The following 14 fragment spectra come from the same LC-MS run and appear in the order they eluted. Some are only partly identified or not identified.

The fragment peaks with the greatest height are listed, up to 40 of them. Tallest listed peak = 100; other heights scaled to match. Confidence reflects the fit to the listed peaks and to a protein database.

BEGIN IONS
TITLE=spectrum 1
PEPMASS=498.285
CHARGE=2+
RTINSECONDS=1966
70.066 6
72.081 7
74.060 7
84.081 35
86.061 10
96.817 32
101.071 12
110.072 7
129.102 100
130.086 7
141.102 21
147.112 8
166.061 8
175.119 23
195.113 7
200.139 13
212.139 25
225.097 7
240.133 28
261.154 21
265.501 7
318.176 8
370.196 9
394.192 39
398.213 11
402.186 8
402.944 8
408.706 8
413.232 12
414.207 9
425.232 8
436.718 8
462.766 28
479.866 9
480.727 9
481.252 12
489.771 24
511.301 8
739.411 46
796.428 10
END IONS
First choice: AK(cam)EVLHNK
Certainty: tentative
Other candidates: AKE(cam)VLHNK (doubtful); (cam)-AKEVLHNK (doubtful)
Same sequence; the site is what is uncertain.
Precursor neutral mass: 994.555 Da
Fragment annotation under the best match:
  147.112 y(1)
  261.154 y(2)
  398.213 y(3)
  511.301 y(4)
  739.411 y(6)
  462.766 y(7)^2
  425.232 b(7)^2
  129.102 y(1)-H2O
  130.086 y(1)-NH3
  240.133 b(2)-NH3
  489.771 precursor-NH3^2
  72.081 imm. V
  84.081 imm. K-NH3
  110.072 imm. H

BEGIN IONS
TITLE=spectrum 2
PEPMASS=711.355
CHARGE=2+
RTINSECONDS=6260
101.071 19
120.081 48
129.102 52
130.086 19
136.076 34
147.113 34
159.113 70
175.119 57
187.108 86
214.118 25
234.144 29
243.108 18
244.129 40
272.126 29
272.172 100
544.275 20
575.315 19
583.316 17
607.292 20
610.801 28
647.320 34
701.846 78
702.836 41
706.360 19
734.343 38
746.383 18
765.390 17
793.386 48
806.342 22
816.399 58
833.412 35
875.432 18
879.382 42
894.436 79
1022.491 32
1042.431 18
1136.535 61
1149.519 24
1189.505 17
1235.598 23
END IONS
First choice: SVVNQTSMS(fo)ATIR
Certainty: tentative
Other candidates: SVVNQTSMSAT(fo)IR (doubtful)
Same sequence; the site is what is uncertain.
Precursor neutral mass: 1420.695 Da
Fragment annotation under the best match:
  175.119 y(1)
  575.315 y(5)
  706.360 y(6)
  793.386 y(7)
  894.436 y(8)
  1022.491 y(9)
  1136.535 y(10)
  1235.598 y(11)
  187.108 b(2)
  159.113 a(2)
  702.836 precursor-NH3^2
  101.071 imm. Q

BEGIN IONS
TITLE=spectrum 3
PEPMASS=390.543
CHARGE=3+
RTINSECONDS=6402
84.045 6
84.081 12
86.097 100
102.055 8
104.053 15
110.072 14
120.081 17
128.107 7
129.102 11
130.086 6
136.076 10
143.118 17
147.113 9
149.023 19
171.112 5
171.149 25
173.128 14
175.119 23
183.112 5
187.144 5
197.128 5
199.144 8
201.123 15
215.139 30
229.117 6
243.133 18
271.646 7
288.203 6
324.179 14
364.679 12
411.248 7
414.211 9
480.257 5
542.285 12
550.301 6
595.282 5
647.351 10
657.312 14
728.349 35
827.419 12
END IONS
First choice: LEVVADMHVR isolated at M+1
Certainty: confident
Formula: C50H85N15O15S
Precursor neutral mass: 1168.607 Da (M+1 peak)
Order not shown by the fragments: L1-E2, H8-V9
Fragment annotation:
  175.119 y(1)
  411.248 y(3)
  542.285 y(4)
  271.646 y(4)^2
  657.312 y(5)
  728.349 y(6)
  364.679 y(6)^2
  827.419 y(7)
  414.211 y(7)^2
  243.133 b(2)
  215.139 a(2)
  143.118 internal-VA-CO
  171.112 internal-VA
  171.149 internal-VV-CO
  199.144 internal-VV
  201.123 internal-EV-CO
  229.117 internal-EV
  84.045 imm. E-H2O
  86.097 imm. L/I
  102.055 imm. E
  104.053 imm. M
  110.072 imm. H

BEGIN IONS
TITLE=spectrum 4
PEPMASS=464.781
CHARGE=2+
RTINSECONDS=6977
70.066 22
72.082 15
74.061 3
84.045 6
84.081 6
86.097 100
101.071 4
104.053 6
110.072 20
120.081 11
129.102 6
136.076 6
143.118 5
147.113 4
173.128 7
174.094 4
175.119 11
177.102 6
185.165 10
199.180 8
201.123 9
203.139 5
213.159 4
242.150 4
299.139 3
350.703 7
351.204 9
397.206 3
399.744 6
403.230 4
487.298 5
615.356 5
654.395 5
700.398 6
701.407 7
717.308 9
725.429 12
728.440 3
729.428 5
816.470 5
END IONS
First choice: LSLQALQR
Certainty: leaning
Precursor neutral mass: 927.547 Da
Fragment annotation:
  175.119 y(1)
  487.298 y(4)
  615.356 y(5)
  728.440 y(6)
  201.123 b(2)
  173.128 a(2)
  84.045 imm. Q-NH3
  86.097 imm. L/I
  101.071 imm. Q

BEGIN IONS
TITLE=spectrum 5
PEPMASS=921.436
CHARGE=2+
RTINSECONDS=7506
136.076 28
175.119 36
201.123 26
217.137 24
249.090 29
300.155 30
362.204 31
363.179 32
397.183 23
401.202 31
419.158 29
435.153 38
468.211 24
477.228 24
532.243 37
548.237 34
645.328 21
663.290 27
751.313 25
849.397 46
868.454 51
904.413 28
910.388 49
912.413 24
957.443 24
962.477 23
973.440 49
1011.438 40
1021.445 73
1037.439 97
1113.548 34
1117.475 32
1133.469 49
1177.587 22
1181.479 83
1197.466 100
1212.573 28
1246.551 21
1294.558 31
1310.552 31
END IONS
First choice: MIQQESYLSVADN(deam)SGAK
Certainty: fairly confident
Formula: C77H124N20O30S
Precursor neutral mass: 1840.857 Da
Order not shown by the fragments: M1-E5, S6-Y7, S9-V10, A11-D12, S14-K17
Fragment annotation:
  362.204 y(4)
  477.228 y(5)
  663.290 y(7)
  849.397 y(9)
  962.477 y(10)
  1212.573 y(12)
  201.123 y(2)-NH3
  217.137 a(2)
  912.413 precursor-H2O^2
  136.076 imm. Y

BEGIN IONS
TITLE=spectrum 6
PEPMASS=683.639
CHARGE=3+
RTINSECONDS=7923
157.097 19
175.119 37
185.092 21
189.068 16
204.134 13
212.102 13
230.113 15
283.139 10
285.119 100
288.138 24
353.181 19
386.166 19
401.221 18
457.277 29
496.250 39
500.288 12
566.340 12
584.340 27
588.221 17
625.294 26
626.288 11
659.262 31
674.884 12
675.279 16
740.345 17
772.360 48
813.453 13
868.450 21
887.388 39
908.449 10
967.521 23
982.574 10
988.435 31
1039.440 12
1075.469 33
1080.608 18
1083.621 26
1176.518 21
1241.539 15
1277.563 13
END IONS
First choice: (cam)-ATADGDALTTSTDFEGTYR
Certainty: leaning
Precursor neutral mass: 2047.895 Da
Fragment annotation:
  175.119 y(1)
  496.250 y(4)
  625.294 y(5)
  887.388 y(7)
  988.435 y(8)
  1075.469 y(9)
  1176.518 y(10)
  230.113 b(2)
  588.221 b(6)
  659.262 b(7)
  212.102 b(2)-H2O
  283.139 b(3)-H2O

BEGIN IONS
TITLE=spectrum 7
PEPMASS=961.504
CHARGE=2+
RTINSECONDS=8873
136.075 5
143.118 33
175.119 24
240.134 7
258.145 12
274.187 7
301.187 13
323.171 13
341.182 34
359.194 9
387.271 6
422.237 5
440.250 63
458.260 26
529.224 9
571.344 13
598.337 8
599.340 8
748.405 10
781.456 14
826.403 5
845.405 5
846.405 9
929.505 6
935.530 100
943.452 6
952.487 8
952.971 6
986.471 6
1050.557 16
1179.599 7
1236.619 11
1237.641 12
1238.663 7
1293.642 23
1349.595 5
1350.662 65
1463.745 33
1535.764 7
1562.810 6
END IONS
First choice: GVVTTADARKMSLWTER isolated at M+1
Certainty: tentative
Precursor neutral mass: 1920.993 Da (M+1 peak)
Fragment annotation:
  175.119 y(1)
  1050.557 y(8)
  1463.745 y(12)
  458.260 b(5)
  440.250 b(5)-H2O
  952.487 precursor-NH3^2

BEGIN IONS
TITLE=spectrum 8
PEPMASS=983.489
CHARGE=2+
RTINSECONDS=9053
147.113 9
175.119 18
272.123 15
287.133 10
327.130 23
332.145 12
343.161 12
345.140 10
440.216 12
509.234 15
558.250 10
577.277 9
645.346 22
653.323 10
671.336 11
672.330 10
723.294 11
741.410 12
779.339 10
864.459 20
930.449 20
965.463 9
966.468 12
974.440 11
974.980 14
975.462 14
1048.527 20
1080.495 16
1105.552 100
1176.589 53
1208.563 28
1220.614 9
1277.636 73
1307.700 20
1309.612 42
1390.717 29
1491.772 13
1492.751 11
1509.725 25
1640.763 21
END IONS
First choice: STTANTLTAPYNDLE(cam)AVK
Certainty: doubtful
Other candidates: STTANTLTAPYND(cam)LEAVK (doubtful)
Same sequence; the site is what is uncertain.
Precursor neutral mass: 1964.963 Da
Fragment annotation under the best match:
  147.113 y(1)
  1105.552 y(9)
  1176.589 y(10)
  1277.636 y(11)
  1390.717 y(12)
  1491.772 y(13)
  272.123 b(3)-H2O
  343.161 b(4)-H2O
  558.250 b(6)-H2O
  671.336 b(7)-H2O
  974.980 precursor-NH3^2
  287.133 internal-TAN

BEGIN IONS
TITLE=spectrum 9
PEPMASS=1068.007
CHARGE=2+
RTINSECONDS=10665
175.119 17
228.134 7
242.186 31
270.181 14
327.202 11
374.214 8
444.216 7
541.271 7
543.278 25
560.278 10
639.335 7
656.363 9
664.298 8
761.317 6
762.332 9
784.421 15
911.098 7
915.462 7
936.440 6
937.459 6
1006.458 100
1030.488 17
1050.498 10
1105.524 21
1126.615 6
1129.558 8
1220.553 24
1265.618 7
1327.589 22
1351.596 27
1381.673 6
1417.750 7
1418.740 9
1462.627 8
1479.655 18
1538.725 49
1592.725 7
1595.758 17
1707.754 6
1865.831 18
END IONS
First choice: (cam)-LVGTDLQMDVPFSDADQAR
Certainty: tentative
Precursor neutral mass: 2133.999 Da
Fragment annotation:
  175.119 y(1)
  374.214 y(3)
  560.278 y(5)
  762.332 y(7)
  1006.458 y(9)
  1105.524 y(10)
  1220.553 y(11)
  1351.596 y(12)
  1479.655 y(13)
  1592.725 y(14)
  1707.754 y(15)
  1865.831 y(17)
  270.181 b(2)
  327.202 b(3)
  543.278 b(5)
  656.363 b(6)
  784.421 b(7)
  915.462 b(8)
  1030.488 b(9)
  1129.558 b(10)
  1462.627 y(13)-NH3
  242.186 a(2)

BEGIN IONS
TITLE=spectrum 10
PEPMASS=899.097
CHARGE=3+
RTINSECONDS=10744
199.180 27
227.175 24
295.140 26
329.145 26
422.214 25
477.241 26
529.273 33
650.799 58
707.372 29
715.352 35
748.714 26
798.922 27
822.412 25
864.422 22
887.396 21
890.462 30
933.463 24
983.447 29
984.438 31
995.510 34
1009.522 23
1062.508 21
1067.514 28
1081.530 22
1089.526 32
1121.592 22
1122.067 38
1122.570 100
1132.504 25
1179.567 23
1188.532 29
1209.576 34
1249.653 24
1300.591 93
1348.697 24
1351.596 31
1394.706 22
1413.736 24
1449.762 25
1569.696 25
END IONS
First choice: AEQPAGEGPM(ox)LLLAPAGSTGDWPEQR isolated at M+1
Certainty: tentative
Precursor neutral mass: 2694.269 Da (M+1 peak)
Fragment annotation:
  529.273 y(4)
  715.352 y(5)
  887.396 y(7)
  1132.504 y(10)
  1300.591 y(12)
  650.799 y(12)^2
  329.145 b(3)
  1394.706 b(14)
  1062.508 y(20)-NH3^2

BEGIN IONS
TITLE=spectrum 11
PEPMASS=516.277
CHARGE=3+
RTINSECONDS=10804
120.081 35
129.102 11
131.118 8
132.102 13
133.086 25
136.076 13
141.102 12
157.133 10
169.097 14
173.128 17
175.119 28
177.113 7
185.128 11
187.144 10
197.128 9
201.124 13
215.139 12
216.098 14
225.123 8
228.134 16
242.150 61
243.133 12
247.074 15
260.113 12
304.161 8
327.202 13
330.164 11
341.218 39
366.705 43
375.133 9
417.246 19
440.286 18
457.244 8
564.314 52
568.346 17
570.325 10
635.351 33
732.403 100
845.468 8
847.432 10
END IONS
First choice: LQVVQMDPAFLER isolated at M+1
Certainty: confident
Formula: C69H112N18O20S
Precursor neutral mass: 1545.809 Da (M+1 peak)
Order not shown by the fragments: L1-Q2
Fragment annotation:
  175.119 y(1)
  304.161 y(2)
  417.246 y(3)
  564.314 y(4)
  635.351 y(5)
  732.403 y(6)
  366.705 y(6)^2
  847.432 y(7)
  242.150 b(2)
  341.218 b(3)
  440.286 b(4)
  568.346 b(5)
  225.123 b(2)-NH3
  141.102 internal-PA-CO
  169.097 internal-PA
  215.139 internal-LE-CO
  228.134 internal-QV
  243.133 internal-LE
  247.074 internal-MD
  327.202 internal-QVV
  375.133 internal-QMD
  120.081 imm. F

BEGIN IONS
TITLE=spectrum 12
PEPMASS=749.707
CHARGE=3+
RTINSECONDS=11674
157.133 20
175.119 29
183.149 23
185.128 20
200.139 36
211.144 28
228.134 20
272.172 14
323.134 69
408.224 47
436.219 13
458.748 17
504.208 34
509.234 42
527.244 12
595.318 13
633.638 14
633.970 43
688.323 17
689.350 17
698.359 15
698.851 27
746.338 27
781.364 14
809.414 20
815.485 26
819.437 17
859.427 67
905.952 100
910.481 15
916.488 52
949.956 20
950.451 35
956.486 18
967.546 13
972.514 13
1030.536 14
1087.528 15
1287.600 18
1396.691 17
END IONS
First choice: ALYPGSFDPLTNGHMDLIER isolated at M+1
Certainty: doubtful
Other candidates: ALYPGSFDPLTN(deam)GHMDLIER (doubtful)
Deamidation and a 13C precursor both add about 1 Da.
Precursor neutral mass: 2246.099 Da (M+1 peak)
Fragment annotation under the best match:
  175.119 y(1)
  698.359 y(12)^2
  949.956 y(17)^2
  633.638 y(17)^3
  185.128 b(2)
  689.350 y(12)-H2O^2
  157.133 a(2)
  633.970 y(17)^3 iso1
  950.451 y(17)^2 iso1

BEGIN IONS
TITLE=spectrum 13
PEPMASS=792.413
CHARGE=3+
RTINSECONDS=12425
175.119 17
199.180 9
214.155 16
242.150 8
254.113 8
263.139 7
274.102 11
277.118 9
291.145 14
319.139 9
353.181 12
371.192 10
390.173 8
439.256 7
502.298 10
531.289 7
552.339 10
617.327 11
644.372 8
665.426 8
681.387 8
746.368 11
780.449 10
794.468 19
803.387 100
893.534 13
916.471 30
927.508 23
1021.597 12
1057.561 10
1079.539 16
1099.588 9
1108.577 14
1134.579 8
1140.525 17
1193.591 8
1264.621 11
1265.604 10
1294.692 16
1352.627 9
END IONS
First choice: IPVELIEVQSGEYLGEDDIVR isolated at M+2
Certainty: confident
Formula: C105H169N25O37
Precursor neutral mass: 2374.217 Da (M+2 peak)
Order not shown by the fragments: I1-E4, G11-E12, D18-V20
Fragment annotation:
  175.119 y(1)
  502.298 y(4)
  617.327 y(5)
  746.368 y(6)
  803.387 y(7)
  916.471 y(8)
  1079.539 y(9)
  1265.604 y(11)
  1352.627 y(12)
  439.256 b(4)
  552.339 b(5)
  665.426 b(6)
  794.468 b(7)
  893.534 b(8)
  1021.597 b(9)
  1294.692 b(12)
  274.102 internal-SGE
  681.387 internal-PVELIE

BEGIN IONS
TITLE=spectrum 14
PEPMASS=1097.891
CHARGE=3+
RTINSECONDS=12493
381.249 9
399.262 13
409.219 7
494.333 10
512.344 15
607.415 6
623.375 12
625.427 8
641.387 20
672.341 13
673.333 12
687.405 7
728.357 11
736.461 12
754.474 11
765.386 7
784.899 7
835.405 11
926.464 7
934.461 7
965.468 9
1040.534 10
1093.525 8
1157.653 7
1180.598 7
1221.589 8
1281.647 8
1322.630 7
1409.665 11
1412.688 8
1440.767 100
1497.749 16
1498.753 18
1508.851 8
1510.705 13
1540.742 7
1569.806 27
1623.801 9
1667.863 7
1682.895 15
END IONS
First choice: RIEAEEQALTQADLVITSTQQEADLQYAR isolated at M+1
Certainty: fairly confident
Formula: C139H228N40O52
Precursor neutral mass: 3290.651 Da (M+1 peak)
Order not shown by the fragments: R1-E6, Q7-L9, T10-L14, E22-A23, D24-Q26, Y27-R29
Fragment annotation:
  409.219 y(3)
  765.386 y(6)
  965.468 y(8)
  1093.525 y(9)
  1221.589 y(10)
  1322.630 y(11)
  1409.665 y(12)
  1510.705 y(13)
  1623.801 y(14)
  728.357 b(6)
  1040.534 b(9)
  784.899 b(14)^2
  1667.863 b(15)

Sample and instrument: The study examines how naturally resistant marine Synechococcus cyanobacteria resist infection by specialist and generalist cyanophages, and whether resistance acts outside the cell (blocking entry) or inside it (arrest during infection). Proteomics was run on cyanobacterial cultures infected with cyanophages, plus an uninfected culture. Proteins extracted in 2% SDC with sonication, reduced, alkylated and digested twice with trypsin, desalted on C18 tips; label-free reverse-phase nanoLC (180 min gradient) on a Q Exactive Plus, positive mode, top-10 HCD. Conditions of this sample: organism: Synechococcus; treatment: uninfected. Enzymatic digestion was performed using trypsin. Dissociation method: HCD.